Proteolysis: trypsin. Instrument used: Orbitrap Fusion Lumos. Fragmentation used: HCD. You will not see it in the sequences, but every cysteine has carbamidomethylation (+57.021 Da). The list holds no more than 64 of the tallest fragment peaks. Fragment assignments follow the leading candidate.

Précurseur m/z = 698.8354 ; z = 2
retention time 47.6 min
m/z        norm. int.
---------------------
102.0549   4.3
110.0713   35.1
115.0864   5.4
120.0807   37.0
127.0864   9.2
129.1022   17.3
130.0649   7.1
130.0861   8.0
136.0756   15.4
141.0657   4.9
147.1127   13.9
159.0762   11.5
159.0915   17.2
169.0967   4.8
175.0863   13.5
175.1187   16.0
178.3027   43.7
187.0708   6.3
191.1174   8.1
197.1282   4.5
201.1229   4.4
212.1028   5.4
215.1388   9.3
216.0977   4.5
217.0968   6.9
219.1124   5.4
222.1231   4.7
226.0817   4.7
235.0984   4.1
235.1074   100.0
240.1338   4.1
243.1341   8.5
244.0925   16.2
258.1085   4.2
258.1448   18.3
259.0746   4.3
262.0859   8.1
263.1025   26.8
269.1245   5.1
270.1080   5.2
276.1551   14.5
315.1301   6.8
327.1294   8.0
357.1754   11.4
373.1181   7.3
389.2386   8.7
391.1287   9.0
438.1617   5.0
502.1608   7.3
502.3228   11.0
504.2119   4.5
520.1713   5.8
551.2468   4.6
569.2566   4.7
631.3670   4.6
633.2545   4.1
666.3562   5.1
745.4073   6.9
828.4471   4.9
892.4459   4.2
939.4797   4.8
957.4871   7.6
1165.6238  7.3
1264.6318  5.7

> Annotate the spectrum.
147.1127 = y1 +K; 276.1551 = y2 +E; 389.2386 = y3 +I; 502.3228 = y4 +L; 631.3670 = y5 +E; 745.4073 = y6 +N; 892.4459 = y7 +M(ox); 263.1025 = b2 +DF; 129.1022 = y1-H2O; 130.0861 = y1-NH3; 258.1448 = y2-H2O; 828.4471 = y7-CH4SO; 957.4871 = y8-CH4SO; 235.1074 = a2; 357.1754 = internal NEL; 373.1181 = internal EM(ox)N-H2O; 391.1287 = internal EM(ox)N; 504.2119 = internal LEM(ox)N; 520.1713 = internal EM(ox)NE; 102.0549 = immonium E; 120.0807 = immonium F

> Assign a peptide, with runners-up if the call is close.
DFLEM(ox)NELIEK [99%]

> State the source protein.
Glutathione peroxidase (G3LVK2), residues 46 to 56.

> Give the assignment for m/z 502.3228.
For m/z 502.3228, the assignment is y4: the last 4 residues (LIEK), charge 1+.

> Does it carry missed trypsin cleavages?
No.

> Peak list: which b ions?
b2.